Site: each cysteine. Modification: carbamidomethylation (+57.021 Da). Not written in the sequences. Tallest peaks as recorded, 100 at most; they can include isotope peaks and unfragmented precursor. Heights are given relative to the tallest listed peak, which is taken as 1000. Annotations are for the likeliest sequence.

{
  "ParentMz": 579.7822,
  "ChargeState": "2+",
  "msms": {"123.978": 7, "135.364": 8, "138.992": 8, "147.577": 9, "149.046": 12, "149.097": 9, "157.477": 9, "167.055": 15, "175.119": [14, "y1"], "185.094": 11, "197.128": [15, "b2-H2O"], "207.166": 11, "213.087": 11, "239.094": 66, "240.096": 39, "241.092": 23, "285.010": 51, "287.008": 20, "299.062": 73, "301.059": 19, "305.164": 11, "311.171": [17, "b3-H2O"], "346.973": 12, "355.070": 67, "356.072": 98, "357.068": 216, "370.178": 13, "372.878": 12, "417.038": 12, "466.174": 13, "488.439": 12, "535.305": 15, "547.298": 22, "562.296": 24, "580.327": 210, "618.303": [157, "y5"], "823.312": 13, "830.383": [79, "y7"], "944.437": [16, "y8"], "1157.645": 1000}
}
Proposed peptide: LTNPDPSMQR
Conf.: probable
Formula: C47H79N15O17S; Precursor mass error: -0.1 ppm; Explained intensity: 12%; Backbone bonds with an ion: 4 of 9; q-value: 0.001; From protein: Zinc finger SWIM domain-containing protein 8-like (LOC113500792, A0A7E5WA18); Protein positions: 398-407; Protein's organism: Trichoplusia ni; Order not fixed by the main ion series: L1-T2, P4-D5, P6-Q9

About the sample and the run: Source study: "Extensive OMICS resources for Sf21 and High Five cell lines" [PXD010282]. The study covers Spodoptera frugiperda and Trichoplusia ni. Conditions of this sample: strain: High Five; material: cells; extract: tryptic peptides, high pH reversed-phase prefractionated; method: MaxQuant Andromeda peak list, HCD FTMS. Digestion was done with trypsin. Where isotope peaks gave a fragment's charge, it was converted to its singly charged m/z.